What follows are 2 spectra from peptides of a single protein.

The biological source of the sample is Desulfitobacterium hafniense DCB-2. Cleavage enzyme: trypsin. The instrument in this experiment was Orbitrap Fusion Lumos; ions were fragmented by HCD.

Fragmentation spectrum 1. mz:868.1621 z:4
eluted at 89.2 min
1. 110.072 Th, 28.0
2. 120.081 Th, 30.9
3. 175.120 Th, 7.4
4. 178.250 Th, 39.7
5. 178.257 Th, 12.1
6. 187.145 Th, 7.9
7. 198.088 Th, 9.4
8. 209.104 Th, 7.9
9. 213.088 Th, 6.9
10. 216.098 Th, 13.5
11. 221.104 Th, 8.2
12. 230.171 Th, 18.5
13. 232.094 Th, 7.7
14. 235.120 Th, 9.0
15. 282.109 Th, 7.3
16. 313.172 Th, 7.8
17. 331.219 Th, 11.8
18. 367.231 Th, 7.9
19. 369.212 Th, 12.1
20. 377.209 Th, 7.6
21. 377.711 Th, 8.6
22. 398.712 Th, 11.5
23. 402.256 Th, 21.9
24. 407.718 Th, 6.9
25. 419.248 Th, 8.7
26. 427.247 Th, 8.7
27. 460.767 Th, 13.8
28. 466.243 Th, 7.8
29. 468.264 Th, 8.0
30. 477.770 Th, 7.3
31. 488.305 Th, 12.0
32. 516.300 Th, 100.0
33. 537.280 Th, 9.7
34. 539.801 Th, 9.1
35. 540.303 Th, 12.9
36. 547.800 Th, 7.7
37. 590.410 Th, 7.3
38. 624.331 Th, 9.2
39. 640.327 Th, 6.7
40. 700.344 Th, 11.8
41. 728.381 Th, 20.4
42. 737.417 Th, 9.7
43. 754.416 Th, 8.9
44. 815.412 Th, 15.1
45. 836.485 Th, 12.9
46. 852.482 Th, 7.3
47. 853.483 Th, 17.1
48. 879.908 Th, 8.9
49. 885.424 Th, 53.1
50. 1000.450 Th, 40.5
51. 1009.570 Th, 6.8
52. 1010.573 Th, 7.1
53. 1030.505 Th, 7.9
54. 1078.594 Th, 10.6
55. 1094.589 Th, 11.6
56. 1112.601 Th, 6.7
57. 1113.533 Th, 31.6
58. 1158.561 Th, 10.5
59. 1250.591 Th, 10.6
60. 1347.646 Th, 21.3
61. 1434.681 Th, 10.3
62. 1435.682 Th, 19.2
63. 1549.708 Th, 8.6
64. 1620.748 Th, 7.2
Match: [+229.1629]-TANPN[+0.9840]SAGSQFFLM[+15.9949]HADSPHLDGQYASFGR - highly likely or [+229.1629]-TANPN[+0.9840]SAGSQFFLMH[+15.9949]ADSPHLDGQYASFGR - less likely
What each peak is (top candidate): H immonium = 110.072; F immonium = 120.081; y1 = 175.120; internal SQ-H2O = 198.088; internal HA = 209.104; internal PN[+0.9840] = 213.088; internal SQ = 216.098; cleaved tag = 230.171; internal PH = 235.120; b1 = 331.219; b2 = 402.256; y4 = 466.243; a3 = 488.305; b3 = 516.300; y5 = 537.280; y6 = 700.344; b5 = 728.381; b6 = 815.412; y8 = 885.424; y9 = 1000.450; b9 = 1030.505; y10 = 1113.533; b10 = 1158.561; y11 = 1250.591; y12 = 1347.646; y13 = 1434.681; b12-NH3 = 1435.682; y14 = 1549.708; y15 = 1620.748

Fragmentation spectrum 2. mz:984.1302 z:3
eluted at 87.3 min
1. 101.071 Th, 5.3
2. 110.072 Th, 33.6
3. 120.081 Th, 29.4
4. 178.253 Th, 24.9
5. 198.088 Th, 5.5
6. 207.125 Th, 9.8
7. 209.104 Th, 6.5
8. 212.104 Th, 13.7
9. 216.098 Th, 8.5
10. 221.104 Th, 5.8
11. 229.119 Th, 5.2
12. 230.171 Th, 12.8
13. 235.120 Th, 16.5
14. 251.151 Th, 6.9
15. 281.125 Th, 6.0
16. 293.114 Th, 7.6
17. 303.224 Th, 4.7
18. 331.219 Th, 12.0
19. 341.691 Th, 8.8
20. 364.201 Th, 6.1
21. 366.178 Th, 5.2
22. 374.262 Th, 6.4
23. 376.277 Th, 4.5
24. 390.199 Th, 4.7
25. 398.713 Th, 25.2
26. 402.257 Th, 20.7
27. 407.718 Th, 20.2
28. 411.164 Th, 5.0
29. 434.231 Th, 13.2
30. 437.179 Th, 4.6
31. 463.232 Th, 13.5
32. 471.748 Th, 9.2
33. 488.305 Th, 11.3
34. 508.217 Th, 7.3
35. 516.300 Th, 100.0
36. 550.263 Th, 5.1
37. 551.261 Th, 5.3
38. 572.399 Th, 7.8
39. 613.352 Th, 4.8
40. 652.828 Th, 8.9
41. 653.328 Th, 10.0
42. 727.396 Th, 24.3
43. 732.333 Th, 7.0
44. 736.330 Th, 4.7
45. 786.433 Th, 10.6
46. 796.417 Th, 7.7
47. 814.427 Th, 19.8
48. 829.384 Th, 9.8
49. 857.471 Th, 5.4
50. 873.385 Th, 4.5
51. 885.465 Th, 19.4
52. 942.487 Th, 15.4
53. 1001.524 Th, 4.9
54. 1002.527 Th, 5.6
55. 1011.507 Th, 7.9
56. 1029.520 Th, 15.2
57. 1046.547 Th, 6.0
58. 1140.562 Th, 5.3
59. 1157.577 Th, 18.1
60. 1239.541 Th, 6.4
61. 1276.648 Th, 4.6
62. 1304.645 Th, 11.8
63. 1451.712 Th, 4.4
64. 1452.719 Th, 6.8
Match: [+229.1629]-TANPNSAGSQFFLM[+15.9949]HADSPHLDGQY - almost certain
What each peak is: Q immonium = 101.071; H immonium = 110.072; F immonium = 120.081; internal SQ-H2O = 198.088; internal PH-CO = 207.125; internal HA = 209.104; internal NP = 212.104; internal SQ = 216.098; internal LD = 229.119; cleaved tag = 230.171; internal PH = 235.120; internal HL = 251.151; y2-NH3 = 293.114; a1 = 303.224; b1 = 331.219; internal HLD = 366.178; a2 = 374.262; b2 = 402.257; internal HADS = 411.164; internal DSPH = 437.179; internal PHLD = 463.232; a3 = 488.305; b3 = 516.300; b4 = 613.352; b5 = 727.396; y6 = 732.333; a6 = 786.433; b6-H2O = 796.417; b6 = 814.427; y7 = 829.384; a7 = 857.471; b7 = 885.465; b8 = 942.487; a9 = 1001.524; a9 isotope = 1002.527; b9-H2O = 1011.507; b9 = 1029.520; b10 = 1157.577; y11 = 1239.541; a11 = 1276.648; b11 = 1304.645; b12 = 1451.712; b12 isotope = 1452.719

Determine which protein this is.
Peptidyl-prolyl cis-trans isomerase (Dhaf_2997, B8FYU7).

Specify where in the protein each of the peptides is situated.
TANPNSAGSQFFLMHADSPHLDGQY (104-128), TANPNSAGSQFFLMHADSPHLDGQYASFGR (104-133).

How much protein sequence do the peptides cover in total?
Of 169 residues, they cover 30 (18%).